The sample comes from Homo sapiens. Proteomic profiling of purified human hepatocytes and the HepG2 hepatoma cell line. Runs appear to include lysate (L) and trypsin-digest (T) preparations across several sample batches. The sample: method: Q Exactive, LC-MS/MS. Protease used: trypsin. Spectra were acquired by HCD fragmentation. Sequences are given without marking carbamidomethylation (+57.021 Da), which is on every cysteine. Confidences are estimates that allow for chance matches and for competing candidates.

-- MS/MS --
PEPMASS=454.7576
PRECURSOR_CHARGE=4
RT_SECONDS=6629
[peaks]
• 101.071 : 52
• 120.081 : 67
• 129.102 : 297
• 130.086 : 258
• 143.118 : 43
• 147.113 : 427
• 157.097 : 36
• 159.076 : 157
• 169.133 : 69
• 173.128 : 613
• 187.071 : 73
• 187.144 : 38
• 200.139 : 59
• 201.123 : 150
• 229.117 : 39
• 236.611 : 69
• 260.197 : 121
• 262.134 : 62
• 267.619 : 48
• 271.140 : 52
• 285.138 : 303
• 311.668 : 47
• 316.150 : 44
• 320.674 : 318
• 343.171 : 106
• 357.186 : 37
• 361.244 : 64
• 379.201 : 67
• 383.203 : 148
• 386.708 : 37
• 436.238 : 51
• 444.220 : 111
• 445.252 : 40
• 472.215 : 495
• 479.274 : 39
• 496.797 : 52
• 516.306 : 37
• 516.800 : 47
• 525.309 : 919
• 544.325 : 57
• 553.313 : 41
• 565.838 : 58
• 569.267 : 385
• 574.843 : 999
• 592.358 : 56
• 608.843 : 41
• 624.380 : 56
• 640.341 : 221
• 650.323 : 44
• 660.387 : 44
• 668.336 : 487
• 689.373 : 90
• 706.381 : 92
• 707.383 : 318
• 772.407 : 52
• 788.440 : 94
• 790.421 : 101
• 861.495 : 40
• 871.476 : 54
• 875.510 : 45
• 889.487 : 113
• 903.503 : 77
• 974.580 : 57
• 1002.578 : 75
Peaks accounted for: y1 +K at 147.113 | y2 +L at 260.197 | y3 +T at 361.244 | y8^2 at 496.797 | y9^2 +G at 525.309 | y10^2 +V at 574.843 | y11^2 +V at 624.380 | b2 +DA at 187.071 | b3 +R at 343.171 | b4 +E at 472.215 | b4^2 at 236.611 | b5 +P at 569.267 | b5^2 at 285.138 | b6 +V at 668.336 | y1-H2O at 129.102 | y1-NH3 at 130.086 | y8-H2O at 974.580 | y9-H2O^2 at 516.306 | y9-NH3^2 at 516.800 | y10-H2O^2 at 565.838 | b6-H2O at 650.323 | a2 at 159.076 | a4 at 444.220 | a6 at 640.341 | int. VG at 157.097 | int. ARE at 357.186 | int. REP at 383.203 | Imm-Q at 101.071
Ranked matches:
  DAREPVVGARYIQTLK [99%]
Mods: none
Elemental formula: C80H134N24O24
Calculated monoisotopic mass: 1815.0003 Da
Precursor error: +0.6 ppm
Intensity explained: 65%
Observed mass: 1815.001 Da